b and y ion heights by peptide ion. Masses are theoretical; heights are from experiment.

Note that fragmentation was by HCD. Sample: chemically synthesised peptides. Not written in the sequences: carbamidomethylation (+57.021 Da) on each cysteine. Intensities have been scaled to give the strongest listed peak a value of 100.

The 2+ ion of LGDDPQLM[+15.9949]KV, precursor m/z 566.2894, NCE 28
118.086 ... 4.00 <y1>;
171.113 ... 27.00 <b2>;
246.181 ... 23.00 <y2>;
286.140 ... 30.00 <b3>;
366.210 ... 18.99 <y6(2+)>;
393.217 ... 20.00 <y3>;
401.167 ... 54.00 <b4>;
423.723 ... 3.00 <y7(2+)>;
498.219 ... 3.00 <b5>;
506.301 ... 16.00 <y4>;
507.750 ... 3.00 <b9(2+)>;
626.278 ... 15.00 <b6>;
634.359 ... 5.00 <y5>;
731.412 ... 100.00 <y6>;
739.362 ... 9.00 <b7>;
846.439 ... 16.00 <y7>;
886.398 ... 14.00 <b8>;
961.466 ... 26.00 <y8>;
1014.492 ... 3.00 <b9>;
1018.487 ... 64.01 <y9>

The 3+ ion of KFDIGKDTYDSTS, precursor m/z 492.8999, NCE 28
106.050 ... 100.00 <y1>;
207.098 ... 20.00 <y2>;
276.171 ... 15.00 <b2>;
391.198 ... 24.00 <b3>;
402.716 ... 4.00 <b7(2+)>;
453.240 ... 8.00 <b8(2+)>;
504.282 ... 26.00 <b4>;
534.772 ... 14.00 <b9(2+)>;
561.303 ... 8.00 <b5>;
592.285 ... 48.00 <b10(2+)>;
635.801 ... 20.00 <b11(2+)>;
686.325 ... 13.00 <b12(2+)>;
689.398 ... 5.00 <b6>;
804.425 ... 2.00 <b7>;
905.473 ... 3.00 <b8>;
1068.536 ... 4.00 <b9>;
1183.563 ... 2.00 <b10>

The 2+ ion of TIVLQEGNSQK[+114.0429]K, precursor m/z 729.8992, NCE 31
147.113 ... 8.00 <y1>;
215.139 ... 100.00 <b2>;
314.207 ... 79.00 <b3>;
389.251 ... 16.00 <y2>;
427.292 ... 15.00 <b4>;
516.757 ... 9.00 <y8(2+)>;
517.309 ... 4.00 <y3>;
555.350 ... 3.00 <b5>;
573.299 ... 25.00 <y9(2+)>;
604.341 ... 14.00 <y4>;
622.833 ... 27.00 <y10(2+)>;
684.393 ... 4.00 <b6>;
718.384 ... 9.00 <y5>;
775.406 ... 56.98 <y6>;
904.448 ... 66.99 <y7>;
1032.507 ... 52.00 <y8>;
1145.591 ... 64.01 <y9>;
1244.659 ... 35.01 <y10>

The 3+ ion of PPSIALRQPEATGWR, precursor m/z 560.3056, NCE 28
175.119 ... 3.00 <y1>;
195.113 ... 3.00 <b2>;
282.145 ... 2.00 <b3>;
368.229 ... 3.00 <b7(2+)>;
395.229 ... 2.00 <b4>;
408.704 ... 2.00 <y7(2+)>;
432.259 ... 3.00 <b8(2+)>;
466.266 ... 1.00 <b5>;
519.267 ... 2.00 <y4>;
545.306 ... 2.00 <b10(2+)>;
550.783 ... 4.00 <y9(2+)>;
590.305 ... 5.00 <y5>;
607.325 ... 7.00 <y10(2+)>;
642.844 ... 23.00 <y11(2+)>;
659.859 ... 2.00 <b13(2+)>;
699.386 ... 16.00 <y12(2+)>;
742.902 ... 47.00 <y13(2+)>;
791.428 ... 100.00 <y14(2+)>;
816.400 ... 4.00 <y7>;
944.458 ... 1.00 <y8>

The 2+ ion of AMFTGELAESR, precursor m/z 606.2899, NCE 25
175.119 ... 3.00 <y1>;
203.085 ... 66.02 <b2>;
262.151 ... 16.00 <y2>;
350.153 ... 23.00 <b3>;
391.194 ... 14.00 <y3>;
431.717 ... 4.00 <y8(2+)>;
451.201 ... 16.00 <b4>;
462.231 ... 33.01 <y4>;
505.251 ... 54.00 <y9(2+)>;
508.222 ... 2.00 <b5>;
570.771 ... 6.00 <y10(2+)>;
575.315 ... 35.01 <y5>;
637.265 ... 5.00 <b6>;
704.357 ... 20.00 <y6>;
750.349 ... 4.00 <b7>;
761.379 ... 100.00 <y7>;
821.386 ... 2.00 <b8>;
862.427 ... 91.02 <y8>;
1009.495 ... 71.00 <y9>

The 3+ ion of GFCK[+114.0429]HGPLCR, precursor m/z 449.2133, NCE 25
175.119 ... 3.19 <y1>;
205.097 ... 9.58 <b2>;
273.147 ... 5.32 <y4(2+)>;
301.658 ... 6.38 <y5(2+)>;
335.150 ... 2.13 <y2>;
365.128 ... 3.19 <b3>;
370.187 ... 8.51 <y6(2+)>;
372.666 ... 5.32 <b5(2+)>;
401.177 ... 3.19 <b6(2+)>;
448.234 ... 4.26 <y3>;
491.256 ... 18.09 <y7(2+)>;
545.286 ... 12.77 <y4>;
571.271 ... 100.00 <y8(2+)>;
602.308 ... 25.53 <y5>;
644.806 ... 9.58 <y9(2+)>;
739.367 ... 11.70 <y6>;
744.325 ... 3.19 <b5>;
801.346 ... 1.06 <b6>